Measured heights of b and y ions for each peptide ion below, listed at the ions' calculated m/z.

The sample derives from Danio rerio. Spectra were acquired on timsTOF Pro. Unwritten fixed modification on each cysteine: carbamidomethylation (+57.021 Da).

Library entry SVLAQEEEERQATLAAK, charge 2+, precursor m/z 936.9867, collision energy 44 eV
218.150 = 1000 [y2]
289.187 = 364 [y3]
300.192 = 651 [b3]
371.229 = 955 [b4]
402.271 = 833 [y4]
499.287 = 682 [b5]
503.319 = 576 [y5]
574.356 = 136 [y6]
628.330 = 470 [b6]
702.414 = 591 [y7]
757.373 = 303 [b7]
858.516 = 894 [y8]
987.558 = 333 [y9]
1015.458 = 151 [b9]
1116.601 = 409 [y10]
1299.618 = 439 [b11]
1471.702 = 333 [b13]
1502.745 = 151 [y13]
1584.786 = 167 [b14]

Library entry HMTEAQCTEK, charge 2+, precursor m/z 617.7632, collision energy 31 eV
269.107 = 839 [b2]
276.155 = 222 [y2]
370.154 = 1000 [b3]
377.203 = 370 [y3]
499.197 = 778 [b4]
537.234 = 815 [y4]
570.234 = 679 [b5]
665.292 = 568 [y5]
698.293 = 766 [b6]
736.329 = 235 [y6]
858.323 = 494 [b7]
865.372 = 407 [y7]
959.371 = 296 [b8]
966.420 = 494 [y8]
1088.414 = 296 [b9]
1097.460 = 123 [y9]

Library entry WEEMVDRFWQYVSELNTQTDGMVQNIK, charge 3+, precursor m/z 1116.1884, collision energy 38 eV
316.129 = 730 [b2]
374.240 = 381 [y3]
502.298 = 857 [y4]
567.285 = 746 [y10(2+)]
601.367 = 873 [y5]
640.282 = 746 [b9(2+)]
674.830 = 762 [y12(2+)]
675.281 = 968 [b5]
731.372 = 603 [y13(2+)]
732.407 = 143 [y6]
785.843 = 968 [b11(2+)]
789.429 = 698 [y7]
795.893 = 143 [y14(2+)]
835.377 = 1000 [b12(2+)]
839.409 = 730 [y15(2+)]
878.893 = 810 [b13(2+)]
888.943 = 683 [y16(2+)]
904.456 = 587 [y8]
943.414 = 238 [b14(2+)]
946.409 = 556 [b7]
999.956 = 317 [b15(2+)]
1005.503 = 444 [y9]
1034.504 = 190 [y18(2+)]
1056.978 = 825 [b16(2+)]
1093.477 = 556 [b8]
1107.502 = 714 [b17(2+)]
1133.562 = 397 [y10]
1171.531 = 349 [b18(2+)]
1201.078 = 365 [y20(2+)]
1222.055 = 444 [b19(2+)]
1234.610 = 175 [y11]
1279.556 = 190 [b9]
1279.568 = 952 [b20(2+)]
1348.653 = 302 [y12]
1373.599 = 333 [b22(2+)]
1407.615 = 143 [b10]
1423.133 = 444 [b23(2+)]
1487.163 = 286 [b24(2+)]
1677.811 = 143 [y15]

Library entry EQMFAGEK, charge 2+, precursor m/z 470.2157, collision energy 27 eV
258.108 = 306 [b2]
276.155 = 372 [y2]
333.177 = 653 [y3]
389.149 = 364 [b3]
404.214 = 669 [y4]
536.217 = 157 [b4]
551.282 = 1000 [y5]
682.323 = 678 [y6]
810.381 = 182 [y7]

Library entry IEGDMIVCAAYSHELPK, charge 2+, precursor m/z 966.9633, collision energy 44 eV
244.166 = 103 [y2]
357.250 = 278 [y3]
415.182 = 608 [b4]
486.292 = 237 [y4]
546.223 = 237 [b5]
623.351 = 93 [y5]
659.307 = 1000 [b6]
710.383 = 474 [y6]
758.375 = 495 [b7]
873.446 = 113 [y7]
918.406 = 392 [b8]
944.484 = 93 [y8]
989.443 = 93 [b9]
1015.521 = 412 [y9]
1060.480 = 309 [b10]
1175.551 = 381 [y10]
1274.620 = 217 [y11]
1387.704 = 206 [y12]

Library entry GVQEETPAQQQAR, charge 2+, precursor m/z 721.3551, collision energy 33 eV
246.156 = 887 [y2]
374.215 = 755 [y3]
414.198 = 415 [b4]
502.273 = 472 [y4]
543.241 = 962 [b5]
644.289 = 1000 [b6]
701.369 = 434 [y6]
798.422 = 849 [y7]
899.469 = 434 [y8]
1028.512 = 245 [y9]

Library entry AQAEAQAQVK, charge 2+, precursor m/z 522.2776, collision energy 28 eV
374.240 = 359 [y3]
400.183 = 631 [b4]
445.277 = 204 [y4]
471.220 = 1000 [b5]
573.336 = 388 [y5]
599.278 = 107 [b6]
644.373 = 456 [y6]
670.315 = 97 [b7]
773.415 = 175 [y7]
844.452 = 437 [y8]
972.511 = 175 [y9]

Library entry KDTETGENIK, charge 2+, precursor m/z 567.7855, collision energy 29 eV
244.129 = 468 [b2]
345.177 = 114 [b3]
374.240 = 620 [y3]
474.219 = 291 [b4]
503.282 = 177 [y4]
560.304 = 380 [y5]
575.267 = 785 [b5]
661.352 = 544 [y6]
761.331 = 127 [b7]
790.394 = 405 [y7]
875.374 = 671 [b8]
891.442 = 1000 [y8]
988.458 = 127 [b9]
1006.469 = 342 [y9]

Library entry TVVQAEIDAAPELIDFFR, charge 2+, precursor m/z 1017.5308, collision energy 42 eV
428.250 = 426 [b4]
469.256 = 404 [y3]
499.287 = 426 [b5]
584.283 = 575 [y4]
628.330 = 894 [b6]
697.367 = 489 [y5]
741.414 = 1000 [b7]
856.441 = 745 [b8]
927.478 = 234 [b9]
998.515 = 596 [b10]
1036.546 = 766 [y8]
1107.583 = 404 [y9]
1293.647 = 404 [y11]
1337.695 = 192 [b13]

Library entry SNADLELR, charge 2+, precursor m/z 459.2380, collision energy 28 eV
273.119 = 121 [b3]
288.203 = 1000 [y2]
417.246 = 692 [y3]
530.330 = 945 [y4]
645.357 = 439 [y5]
716.394 = 615 [y6]
830.437 = 121 [y7]

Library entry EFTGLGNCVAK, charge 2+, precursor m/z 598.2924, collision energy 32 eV
218.150 = 166 [y2]
277.118 = 202 [b2]
317.218 = 198 [y3]
435.187 = 45 [b4]
477.249 = 134 [y4]
548.271 = 113 [b5]
591.292 = 85 [y5]
605.293 = 49 [b6]
648.313 = 1000 [y6]
761.397 = 73 [y7]
818.419 = 279 [y8]
919.467 = 219 [y9]
1049.472 = 154 [b10]
1066.535 = 85 [y10]